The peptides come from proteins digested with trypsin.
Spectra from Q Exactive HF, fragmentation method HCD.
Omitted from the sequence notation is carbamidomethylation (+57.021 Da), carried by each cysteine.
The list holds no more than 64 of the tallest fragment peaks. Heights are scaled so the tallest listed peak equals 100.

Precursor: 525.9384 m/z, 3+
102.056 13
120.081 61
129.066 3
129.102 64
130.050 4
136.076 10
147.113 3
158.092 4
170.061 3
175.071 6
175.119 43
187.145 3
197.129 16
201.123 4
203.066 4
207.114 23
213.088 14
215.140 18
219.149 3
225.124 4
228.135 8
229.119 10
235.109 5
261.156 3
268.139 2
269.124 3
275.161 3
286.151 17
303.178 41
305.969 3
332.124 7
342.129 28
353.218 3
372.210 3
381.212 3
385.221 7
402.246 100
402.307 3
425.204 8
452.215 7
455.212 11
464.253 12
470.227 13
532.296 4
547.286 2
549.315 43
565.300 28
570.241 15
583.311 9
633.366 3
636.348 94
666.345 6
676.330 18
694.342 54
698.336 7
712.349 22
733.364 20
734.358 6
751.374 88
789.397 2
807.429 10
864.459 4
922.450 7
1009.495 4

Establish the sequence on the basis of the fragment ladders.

Neutral mass 1574.793 Da (precursor m/z 525.9384, 3+).

y series, C-terminal residue first, counted from water plus a proton (19.018):
y1 175.119: +156.101 = R
y2 303.178: +128.059 = Q
y3 402.246: +99.068 = V
y4 549.315: +147.069 = F
y5 636.348: +87.033 = S
y6 751.374: +115.026 = D
y7 864.459: +113.085 = L/I
Delta mass, final y ion to intact peptide (MH+): 711.34 = a gap of unknown composition

b series (read from the N-terminus; start 1.007, a proton):
b 583.311: +582.304 = a gap of unknown composition
b 712.349: +129.038 = E

Result: [582.304 Da]ELDSFVQR, incomplete where a mass is shown. L stands for leucine or isoleucine, which have the same mass.

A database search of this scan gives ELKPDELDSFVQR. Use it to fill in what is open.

The gap of 582.304 is ELKPD, calculated 582.301.
The peptide's calculated mass is 1574.794 Da.

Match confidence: 0.99
Fragment ions:
102.056,a1
120.081,imm(F)
158.092,y1-NH3
175.071,DS-CO internal
175.119,y1
201.123,LD-CO internal
203.066,DS internal
207.114,SF-CO internal
213.088,PD internal
215.140,a2
225.124,b2-H2O
228.135,VQ internal
229.119,LD internal
235.109,SF internal
275.161,y4++
286.151,y2-NH3
303.178,y2
342.129,PDE internal
353.218,b3-H2O
385.221,y3-NH3
402.246,y3
455.212,PDEL internal
470.227,KPDE internal
549.315,y4
565.300,b5-H2O
570.241,PDELD internal
583.311,b5
636.348,y5
694.342,b6-H2O
712.349,b6
733.364,y6-H2O
751.374,y6
807.429,b7-H2O
864.459,y7
922.450,b8-H2O